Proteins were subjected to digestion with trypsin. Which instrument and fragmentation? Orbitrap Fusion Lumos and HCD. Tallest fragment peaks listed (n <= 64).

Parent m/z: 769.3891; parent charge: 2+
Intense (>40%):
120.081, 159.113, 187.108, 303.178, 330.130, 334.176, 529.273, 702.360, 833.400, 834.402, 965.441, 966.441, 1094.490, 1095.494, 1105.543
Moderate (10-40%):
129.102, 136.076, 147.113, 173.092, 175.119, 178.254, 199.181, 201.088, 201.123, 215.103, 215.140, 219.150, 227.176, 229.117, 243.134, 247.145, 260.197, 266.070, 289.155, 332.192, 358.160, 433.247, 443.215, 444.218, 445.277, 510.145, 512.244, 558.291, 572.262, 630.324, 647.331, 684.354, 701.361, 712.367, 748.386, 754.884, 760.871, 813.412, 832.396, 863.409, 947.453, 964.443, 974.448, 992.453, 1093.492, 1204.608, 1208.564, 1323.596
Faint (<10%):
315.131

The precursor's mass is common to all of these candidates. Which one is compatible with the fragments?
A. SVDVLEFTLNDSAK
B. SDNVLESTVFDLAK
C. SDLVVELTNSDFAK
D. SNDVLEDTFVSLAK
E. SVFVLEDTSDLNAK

E

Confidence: 99%
What each peak is: 120.081 [Imm-F] | 129.102 [y_1-H2O] | 147.113 [y_1] | 159.113 [a_2] | 187.108 [b_2] | 201.123 [y_2-NH3] | 332.192 [y_3] | 334.176 [b_3] | 358.160 [internal LED] | 433.247 [b_4] | 445.277 [y_4] | 647.331 [y_6] | 748.386 [y_7] | 760.871 [precursor-NH3++] | 863.409 [y_8] | 974.448 [y_9-H2O] | 992.453 [y_9] | 1093.492 [b_10] | 1105.543 [y_10] | 1204.608 [y_11]